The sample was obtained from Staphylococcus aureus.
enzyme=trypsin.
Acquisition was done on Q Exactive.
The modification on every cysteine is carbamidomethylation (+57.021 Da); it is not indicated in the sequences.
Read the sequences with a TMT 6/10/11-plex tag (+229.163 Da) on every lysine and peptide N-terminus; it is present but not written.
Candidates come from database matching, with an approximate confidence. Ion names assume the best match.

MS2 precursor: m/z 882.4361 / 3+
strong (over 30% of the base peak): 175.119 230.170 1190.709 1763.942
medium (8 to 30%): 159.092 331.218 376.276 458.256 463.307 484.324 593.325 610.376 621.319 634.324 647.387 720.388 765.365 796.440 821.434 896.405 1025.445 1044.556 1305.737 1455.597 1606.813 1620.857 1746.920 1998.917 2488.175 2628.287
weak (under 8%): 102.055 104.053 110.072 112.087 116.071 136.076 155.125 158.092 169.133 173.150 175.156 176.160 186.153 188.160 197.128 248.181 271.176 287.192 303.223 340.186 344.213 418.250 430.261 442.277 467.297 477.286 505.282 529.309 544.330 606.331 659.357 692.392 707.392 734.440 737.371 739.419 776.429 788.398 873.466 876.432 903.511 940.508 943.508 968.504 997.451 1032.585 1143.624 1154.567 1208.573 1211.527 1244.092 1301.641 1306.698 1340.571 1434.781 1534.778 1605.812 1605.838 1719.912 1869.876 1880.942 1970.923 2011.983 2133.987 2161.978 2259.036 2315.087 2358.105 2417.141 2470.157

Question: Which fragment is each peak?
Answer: y1 (175.119), y4 (484.324), y5 (647.387), y6 (776.429), y8 (1190.709), y9 (1305.737), y10 (1434.781), y11 (1620.857), y13 (1880.942), y14 (2011.983), y17 (2315.087), b1 (331.218), b2 (418.250), b3 (505.282), b4 (634.324), b5 (765.365), b6 (896.405), b7 (1025.445), b8 (1211.527), b9 (1340.571), b10 (1455.597), b12 (1869.876), b13 (1998.917), b14 (2161.978), b15 (2259.036), b16 (2358.105), y1-NH3 (158.092), y2-NH3 (271.176), y4-NH3 (467.297), a1 (303.223), a3 (477.286), a4 (606.331), a5 (737.371), a7 (997.451), a13 (1970.923), a14 (2133.987), precursor-H2O+++ (876.432), internal PV-CO (169.133), internal PV (197.128), internal GKE (544.330), internal EDGK (659.357), internal GKEY (707.392), Imm-E (102.055), Imm-M (104.053), Imm-R-NH3 (112.087), Imm-Y (136.076), Imm-W (159.092), intact tag (230.170)

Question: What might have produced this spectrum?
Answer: TSSEMMEWEDGKEYPVIR
Confidence in the match: 99%